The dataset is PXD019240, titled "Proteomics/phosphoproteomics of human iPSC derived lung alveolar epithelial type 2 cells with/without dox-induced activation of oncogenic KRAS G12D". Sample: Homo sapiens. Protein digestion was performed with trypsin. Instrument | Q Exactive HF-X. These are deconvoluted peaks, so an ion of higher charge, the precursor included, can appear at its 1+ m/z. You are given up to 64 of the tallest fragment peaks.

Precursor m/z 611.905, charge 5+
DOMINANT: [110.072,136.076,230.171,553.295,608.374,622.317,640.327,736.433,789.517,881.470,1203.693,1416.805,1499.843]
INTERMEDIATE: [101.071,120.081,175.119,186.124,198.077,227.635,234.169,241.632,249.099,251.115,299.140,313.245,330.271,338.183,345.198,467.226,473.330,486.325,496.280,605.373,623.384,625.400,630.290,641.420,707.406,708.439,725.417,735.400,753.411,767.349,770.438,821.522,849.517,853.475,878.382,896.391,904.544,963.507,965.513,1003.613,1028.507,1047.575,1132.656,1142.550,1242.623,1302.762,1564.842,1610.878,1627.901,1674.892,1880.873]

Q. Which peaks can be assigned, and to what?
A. y_1 +R = 175.12, y_2 +Y = 338.18, y_3 +E = 467.23, y_4 +Y = 630.29, y_5 +H = 767.35, y_6 +E = 896.39, y_12 = 1880.87, b_2 +[Acetyl]-AH = 251.12, b_3 +K[TMT6plex] = 608.37, b_4 +Q = 736.43, b_5 +I = 849.52, y_6-H2O = 878.38, a_4 = 708.44, a_5 = 821.52, internal HK[TMT6plex]Q = 623.38, Q immonium = 101.07, H immonium = 110.07, F immonium = 120.08, Y immonium = 136.08, cleaved tag = 230.17

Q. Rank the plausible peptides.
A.
  [Acetyl]-AHK[TMT6plex]QIYYSDK[TMT6plex]YFDEHYEYR (0.99)

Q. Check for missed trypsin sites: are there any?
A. It contains 2, located after K3 and K10.

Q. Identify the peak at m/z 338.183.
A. The peak at m/z 338.183 is y_2: the last 2 residues (YR), charge 1+.